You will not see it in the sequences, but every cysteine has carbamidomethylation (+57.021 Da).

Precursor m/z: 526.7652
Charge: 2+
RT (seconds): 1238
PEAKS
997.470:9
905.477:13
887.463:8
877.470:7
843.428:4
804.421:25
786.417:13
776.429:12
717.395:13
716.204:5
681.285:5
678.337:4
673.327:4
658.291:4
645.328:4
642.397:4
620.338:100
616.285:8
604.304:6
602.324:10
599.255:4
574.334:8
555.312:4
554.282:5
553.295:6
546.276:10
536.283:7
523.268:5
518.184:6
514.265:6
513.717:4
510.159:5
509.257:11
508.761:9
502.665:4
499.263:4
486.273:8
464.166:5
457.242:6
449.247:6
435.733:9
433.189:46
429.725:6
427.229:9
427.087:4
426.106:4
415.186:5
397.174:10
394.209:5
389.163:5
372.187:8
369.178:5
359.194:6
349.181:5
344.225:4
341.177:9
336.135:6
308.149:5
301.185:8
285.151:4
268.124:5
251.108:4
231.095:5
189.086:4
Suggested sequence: YKGASLPSTE
Confidence: confident
Runners-up: none found
Modifications: none
Theoretical neutral mass: 1051.5186 Da
Mass error: -2.6 ppm
Share of listed intensity explained: 52%
Bonds covered: 6 of 9
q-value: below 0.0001
From protein: 2,3-bisphosphoglycerate-dependent phosphoglycerate mutase (gpmA, B8GYN6)
Precursor neutral mass: 1051.516 Da
Termini: one end was not made by the enzyme
Order not fixed by the main ion series: Y1-G3, A4-S5
Annotated peaks: 336.14 is y3, 433.19 is y4, 546.28 is y5, 349.18 is b3, 620.34 is b6, 717.40 is b7, 359.19 is b7++, 804.42 is b8, 905.48 is b9, 231.10 is y2-H2O, 415.19 is y4-H2O, 602.32 is b6-H2O, 786.42 is b8-H2O, 394.21 is b8-NH3++, 887.46 is b9-H2O, 776.43 is a8, 877.47 is a9, 189.09 is int ST

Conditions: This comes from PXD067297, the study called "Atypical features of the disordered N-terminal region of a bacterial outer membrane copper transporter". organism=Caulobacter vibrioides NA1000. Conditions of this sample: strain: NA1000; medium: PYE. The peptides result from digestion with trypsin. Tandem mass spectra were obtained on timsTOF Pro.